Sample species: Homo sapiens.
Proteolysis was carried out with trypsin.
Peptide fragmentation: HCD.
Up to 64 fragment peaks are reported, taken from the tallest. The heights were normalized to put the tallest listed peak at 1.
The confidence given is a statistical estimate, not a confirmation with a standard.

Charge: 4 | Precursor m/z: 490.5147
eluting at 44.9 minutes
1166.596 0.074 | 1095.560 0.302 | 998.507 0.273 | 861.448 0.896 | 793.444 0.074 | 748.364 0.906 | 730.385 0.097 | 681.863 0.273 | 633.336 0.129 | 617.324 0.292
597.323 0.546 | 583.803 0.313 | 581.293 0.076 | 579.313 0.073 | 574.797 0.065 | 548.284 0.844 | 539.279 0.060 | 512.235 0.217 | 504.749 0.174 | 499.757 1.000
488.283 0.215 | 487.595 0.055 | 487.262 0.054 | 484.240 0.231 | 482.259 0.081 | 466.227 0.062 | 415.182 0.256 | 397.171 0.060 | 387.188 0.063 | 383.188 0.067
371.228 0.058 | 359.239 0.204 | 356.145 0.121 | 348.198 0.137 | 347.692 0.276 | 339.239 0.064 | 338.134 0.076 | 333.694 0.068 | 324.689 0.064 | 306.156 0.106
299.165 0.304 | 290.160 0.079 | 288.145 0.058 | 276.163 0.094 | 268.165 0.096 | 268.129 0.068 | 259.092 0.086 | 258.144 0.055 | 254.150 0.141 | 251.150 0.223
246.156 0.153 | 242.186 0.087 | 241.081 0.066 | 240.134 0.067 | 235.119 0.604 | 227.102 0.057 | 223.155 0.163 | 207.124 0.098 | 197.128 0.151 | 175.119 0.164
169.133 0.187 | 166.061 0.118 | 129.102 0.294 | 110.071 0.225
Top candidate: IKEEPPVAPHLMEQ[Deamidated]LAR
Reliability: secure
Alternative assignments: nothing close
Mods: deamidation on Q14; Elemental formula: C87H143N23O26S; Share of listed intensity explained: 84%; Cleavages seen: 15 of 16; From protein: Kelch domain-containing protein 9 (KLHDC9, Q8NEP7); Residues whose order the peaks leave open: I1-K2
Peak labels:
ion	m/z
y8(2+)	499.757
y6	748.364
y7	861.448
y9(2+)	548.284
PH internal	235.119
b5	597.323
y10(2+)	583.803
b5(2+)	299.165
y9	1095.560
y5	617.324
b6(2+)	347.692
y12(2+)	681.863
y8	998.507
KEEP internal	484.240
imm H	110.071
HL internal	251.150
y4	488.283
y3	359.239
PV-CO internal	169.133
y1	175.119
HL-CO internal	223.155
y2	246.156
PV internal	197.128
y11(2+)	633.336
EEP internal	356.145
APH internal	306.156
PH-CO internal	207.124
y13(2+)	730.385
PVA internal	268.165
b2	242.186
EE internal	259.092
b4-H2O	482.259
b5-H2O(2+)	290.160
EEP-H2O internal	338.134
y10	1166.596
b7	793.444
b5-H2O	579.313
KE-H2O internal	240.134
EE-H2O internal	241.081
y10-H2O(2+)	574.797
KEE internal	387.188
y9-H2O(2+)	539.279
b3	371.228
EP internal	227.102
KE internal	258.144
y13(3+)+i	487.595
y13(3+)	487.262